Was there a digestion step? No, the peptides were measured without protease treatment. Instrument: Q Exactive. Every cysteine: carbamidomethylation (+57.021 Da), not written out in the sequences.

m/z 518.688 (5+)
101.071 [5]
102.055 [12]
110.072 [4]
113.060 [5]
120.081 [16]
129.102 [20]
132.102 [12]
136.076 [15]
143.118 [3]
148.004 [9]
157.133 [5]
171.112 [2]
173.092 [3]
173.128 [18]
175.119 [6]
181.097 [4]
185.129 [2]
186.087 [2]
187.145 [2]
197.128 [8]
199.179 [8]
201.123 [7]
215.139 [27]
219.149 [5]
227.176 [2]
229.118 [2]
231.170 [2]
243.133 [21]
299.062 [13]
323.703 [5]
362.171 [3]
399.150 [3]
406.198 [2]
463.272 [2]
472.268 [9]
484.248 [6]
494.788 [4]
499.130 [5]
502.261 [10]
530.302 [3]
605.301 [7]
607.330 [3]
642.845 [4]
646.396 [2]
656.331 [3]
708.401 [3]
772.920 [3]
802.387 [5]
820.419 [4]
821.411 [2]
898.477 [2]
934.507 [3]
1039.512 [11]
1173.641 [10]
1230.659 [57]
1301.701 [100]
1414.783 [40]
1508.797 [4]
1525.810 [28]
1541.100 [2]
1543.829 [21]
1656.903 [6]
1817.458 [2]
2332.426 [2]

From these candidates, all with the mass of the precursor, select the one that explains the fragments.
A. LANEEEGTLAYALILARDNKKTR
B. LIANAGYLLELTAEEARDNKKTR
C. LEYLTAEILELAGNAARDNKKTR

Choice C, LEYLTAEILELAGNAARDNKKTR. Matched fragment ions of the b and y series: 5 for A, 5 for B and 15 for C.

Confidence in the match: high
What each peak is: 175.119 (y1 +R), 646.396 (y5), 323.703 (y5++), 494.788 (y8++ +ARD), 530.302 (y9++ +A), 1173.641 (y10 +N), 1230.659 (y11 +G), 1301.701 (y12 +A), 1414.783 (y13 +L), 472.268 (y13+++), 1543.829 (y14 +E), 1656.903 (y15 +L), 243.133 (b2 +LE), 406.198 (b3 +Y), 820.419 (b7), 607.330 (y11-NH3++), 642.845 (y12-NH3++), 1525.810 (y14-H2O), 802.387 (b7-H2O), 215.139 (a2), 157.133 (LA-CO internal), 173.092 (TA internal), 185.129 (LA internal), 186.087 (NA internal), 199.179 (IL-CO internal), 227.176 (IL internal), 102.055 (imm E), 136.076 (imm Y)